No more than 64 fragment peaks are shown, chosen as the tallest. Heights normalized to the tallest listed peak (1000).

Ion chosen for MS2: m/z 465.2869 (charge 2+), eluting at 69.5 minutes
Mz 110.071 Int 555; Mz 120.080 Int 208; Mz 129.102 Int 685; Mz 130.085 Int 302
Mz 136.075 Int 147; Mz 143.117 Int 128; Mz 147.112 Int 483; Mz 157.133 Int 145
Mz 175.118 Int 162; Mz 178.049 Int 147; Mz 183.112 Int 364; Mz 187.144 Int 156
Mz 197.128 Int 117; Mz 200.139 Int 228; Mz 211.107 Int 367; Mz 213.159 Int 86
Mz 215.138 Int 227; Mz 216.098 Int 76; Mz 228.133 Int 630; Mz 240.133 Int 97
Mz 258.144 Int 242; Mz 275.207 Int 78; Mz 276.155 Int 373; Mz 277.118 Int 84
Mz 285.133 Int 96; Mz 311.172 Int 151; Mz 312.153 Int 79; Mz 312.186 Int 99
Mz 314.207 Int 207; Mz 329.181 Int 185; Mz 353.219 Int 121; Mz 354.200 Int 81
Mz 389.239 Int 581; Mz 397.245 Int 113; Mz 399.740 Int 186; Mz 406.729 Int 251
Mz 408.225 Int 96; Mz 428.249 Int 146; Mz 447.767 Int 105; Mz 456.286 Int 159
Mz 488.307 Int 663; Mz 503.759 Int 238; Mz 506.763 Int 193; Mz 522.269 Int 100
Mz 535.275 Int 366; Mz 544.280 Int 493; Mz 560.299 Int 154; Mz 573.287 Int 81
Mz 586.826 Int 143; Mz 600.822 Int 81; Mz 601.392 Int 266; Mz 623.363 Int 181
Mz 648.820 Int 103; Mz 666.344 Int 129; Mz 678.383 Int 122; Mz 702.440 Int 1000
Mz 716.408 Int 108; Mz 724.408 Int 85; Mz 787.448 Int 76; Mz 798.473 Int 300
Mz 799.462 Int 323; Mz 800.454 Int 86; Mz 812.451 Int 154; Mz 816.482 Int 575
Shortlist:
1. LNTLVIEK - 99%
PTMs: none
Formula: C42H76N10O13
Monoisotopic mass: 928.5593 Da
Error: -0.1 ppm
Explained intensity: 60%
Backbone bonds with an ion: 7 of 7
Source protein: Thioredoxin reductase (trxB, A0A3E2V481)
Measured neutral mass: 928.559 Da
Stretches of unproven order: none
Peak assignments:
mz,ion
129.102,y1-H2O
130.085,y1-NH3
147.112,y1
187.144,internal TL-CO
197.128,internal TL-H2O
200.139,a2
211.107,b2-NH3
213.159,internal LV
215.138,internal TL
216.098,internal NT
228.133,b2
258.144,y2-H2O
276.155,y2
311.172,b3-H2O
312.153,b3-NH3
314.207,internal TLV
329.181,b3
389.239,y3
399.740,y7-H2O(2+)
428.249,internal NTLV
456.286,precursor-H2O(2+)
488.307,y4
601.392,y5
702.440,y6
798.473,y7-H2O
799.462,y7-NH3
816.482,y7

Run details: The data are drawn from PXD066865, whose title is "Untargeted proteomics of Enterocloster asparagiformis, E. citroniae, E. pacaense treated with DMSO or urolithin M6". The sample: material: cell lysate; treatment: vehicle (DMSO); time: 4 h. Proteins were subjected to digestion with trypsin. Instrument = Orbitrap Fusion.